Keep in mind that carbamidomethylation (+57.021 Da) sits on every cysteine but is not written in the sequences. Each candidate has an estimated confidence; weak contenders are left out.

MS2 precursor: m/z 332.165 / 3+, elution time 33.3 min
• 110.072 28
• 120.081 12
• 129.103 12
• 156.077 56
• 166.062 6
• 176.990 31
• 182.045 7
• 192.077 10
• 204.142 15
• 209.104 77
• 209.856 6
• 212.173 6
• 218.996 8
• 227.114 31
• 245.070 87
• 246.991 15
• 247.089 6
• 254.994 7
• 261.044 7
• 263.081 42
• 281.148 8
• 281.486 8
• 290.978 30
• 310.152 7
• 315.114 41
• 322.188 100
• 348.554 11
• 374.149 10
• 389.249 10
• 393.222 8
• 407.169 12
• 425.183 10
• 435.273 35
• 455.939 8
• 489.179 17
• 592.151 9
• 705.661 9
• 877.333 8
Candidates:
1. AHLLADM[+15.9949]AH, 99%
Modifications: oxidation on M7 | Elemental formula: C42H67N13O13S | Calculated monoisotopic mass: 993.4702 Da | Explained intensity: 45% | Cleavages seen: 7 of 8 | Precursor neutral mass: 993.473 Da | Stretches of unproven order: A1-H2
Ion assignments:
• 110.072 28 "imm. H"
• 120.081 12 "unknown"
• 129.103 12 "unknown"
• 156.077 56 "y1"
• 166.062 6 "unknown"
• 176.990 31 "unknown"
• 182.045 7 "unknown"
• 192.077 10 "unknown"
• 204.142 15 "unknown"
• 209.104 77 "b2"
• 209.856 6 "unknown"
• 212.173 6 "unknown"
• 218.996 8 "unknown"
• 227.114 31 "y2"
• 245.070 87 "unknown"
• 246.991 15 "unknown"
• 247.089 6 "unknown"
• 254.994 7 "unknown"
• 261.044 7 "unknown"
• 263.081 42 "unknown"
• 281.148 8 "unknown"
• 281.486 8 "unknown"
• 290.978 30 "unknown"
• 310.152 7 "y3-CH4SO"
• 315.114 41 "unknown"
• 322.188 100 "b3"
• 348.554 11 "unknown"
• 374.149 10 "y3"
• 389.249 10 "unknown"
• 393.222 8 "unknown"
• 407.169 12 "unknown"
• 425.183 10 "unknown"
• 435.273 35 "b4"
• 455.939 8 "unknown"
• 489.179 17 "y4"
• 592.151 9 "unknown"
• 705.661 9 "unknown"
• 877.333 8 "unknown"

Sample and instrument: The sample was taken from Homo sapiens. The data were collected using HCD fragmentation.